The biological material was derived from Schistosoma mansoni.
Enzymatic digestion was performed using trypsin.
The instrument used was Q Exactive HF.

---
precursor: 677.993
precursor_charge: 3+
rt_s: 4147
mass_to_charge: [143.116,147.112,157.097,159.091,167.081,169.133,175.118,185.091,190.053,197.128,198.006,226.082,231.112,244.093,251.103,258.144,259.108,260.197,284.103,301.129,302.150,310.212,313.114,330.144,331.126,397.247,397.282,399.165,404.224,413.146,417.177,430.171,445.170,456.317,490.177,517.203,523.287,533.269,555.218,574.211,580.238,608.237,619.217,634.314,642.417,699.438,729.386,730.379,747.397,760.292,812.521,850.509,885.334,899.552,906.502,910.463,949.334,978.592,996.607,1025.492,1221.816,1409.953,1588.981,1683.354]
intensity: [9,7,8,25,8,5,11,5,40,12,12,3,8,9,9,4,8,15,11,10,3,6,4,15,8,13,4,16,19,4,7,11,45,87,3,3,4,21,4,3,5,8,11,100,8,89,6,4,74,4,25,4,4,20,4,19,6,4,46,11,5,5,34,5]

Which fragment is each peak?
{"y1": 147.11, "y2": 260.20, "y4": 456.32, "y6": 642.42, "y7": 699.44, "y8": 812.52, "y9": 899.55, "y10": 996.61, "b1": 190.05, "b3": 490.18, "b4": 619.22, "b7": 949.33, "y10-H2O": 978.59, "b4-CH4SO": 555.22, "b7-CH4SO": 885.33, "internal-SLG": 258.14, "internal-PVI": 310.21, "internal-NES-H2O": 313.11, "internal-NES": 331.13, "internal-WNE": 430.17, "internal-NESN": 445.17, "internal-WNES": 517.20, "immonium W": 159.09}

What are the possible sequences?
[Acetyl]-M[Oxidation]WNESNESPSLGSVPVIK (0.99)

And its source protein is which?
phosphoenolpyruvate carboxykinase (GTP) (Q9XYR4), residues 1 to 18; it is shared, with other genes numbering 1.

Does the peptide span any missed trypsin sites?
No missed sites.

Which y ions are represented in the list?
y1, y2, y4, y6, y7, y8, y9 and y10.